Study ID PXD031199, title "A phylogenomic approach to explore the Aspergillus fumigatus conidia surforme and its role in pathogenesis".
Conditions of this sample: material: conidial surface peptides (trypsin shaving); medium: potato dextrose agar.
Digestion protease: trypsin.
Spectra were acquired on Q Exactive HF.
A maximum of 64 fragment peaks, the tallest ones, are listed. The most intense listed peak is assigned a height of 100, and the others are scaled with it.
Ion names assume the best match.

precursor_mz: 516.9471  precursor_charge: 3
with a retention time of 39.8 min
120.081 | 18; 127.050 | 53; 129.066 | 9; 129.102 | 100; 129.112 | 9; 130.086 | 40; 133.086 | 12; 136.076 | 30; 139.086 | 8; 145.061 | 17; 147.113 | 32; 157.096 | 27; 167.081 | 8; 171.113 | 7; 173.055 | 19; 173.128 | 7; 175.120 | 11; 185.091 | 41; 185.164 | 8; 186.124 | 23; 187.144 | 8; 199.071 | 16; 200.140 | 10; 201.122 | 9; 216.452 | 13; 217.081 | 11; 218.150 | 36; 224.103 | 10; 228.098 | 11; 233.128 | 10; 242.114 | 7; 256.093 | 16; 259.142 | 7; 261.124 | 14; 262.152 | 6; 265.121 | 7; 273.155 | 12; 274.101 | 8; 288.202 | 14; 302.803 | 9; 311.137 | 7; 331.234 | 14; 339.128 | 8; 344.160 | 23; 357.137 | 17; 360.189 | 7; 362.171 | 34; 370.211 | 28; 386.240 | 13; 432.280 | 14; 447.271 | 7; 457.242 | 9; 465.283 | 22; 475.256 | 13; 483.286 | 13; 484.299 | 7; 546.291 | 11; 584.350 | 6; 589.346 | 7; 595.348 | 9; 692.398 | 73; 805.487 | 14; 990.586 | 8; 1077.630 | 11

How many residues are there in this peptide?
Residue count: 15.

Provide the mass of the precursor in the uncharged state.
Using (m/z − 1.00728) × 3, the mass is 1547.819 Da.

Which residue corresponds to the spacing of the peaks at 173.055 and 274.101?
Peak-to-peak difference 101.046; matches threonine (T), residue mass 101.048.

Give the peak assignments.
147.113 (y1); 218.150 (y2); 331.234 (y3); 432.280 (y4); 595.348 (y5); 692.398 (y6); 805.487 (y7); 990.586 (y9); 1077.630 (y10); 173.055 (b2); 274.101 (b3); 129.102 (y1-H2O); 130.086 (y1-NH3); 200.140 (y2-H2O); 201.122 (y2-NH3); 256.093 (b3-H2O); 357.137 (b4-H2O); 145.061 (a2); 224.103 (internal PSG-H2O); 242.114 (internal PSG); 273.155 (internal SGK); 344.160 (internal PYT-H2O); 362.171 (internal PYT); 370.211 (internal PSGK); 386.240 (internal SGKL); 475.256 (internal LPYT); 546.291 (internal PYTIA); 136.076 (Imm-Y)

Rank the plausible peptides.
- GDTTPSGKLPYTIAK (0.99)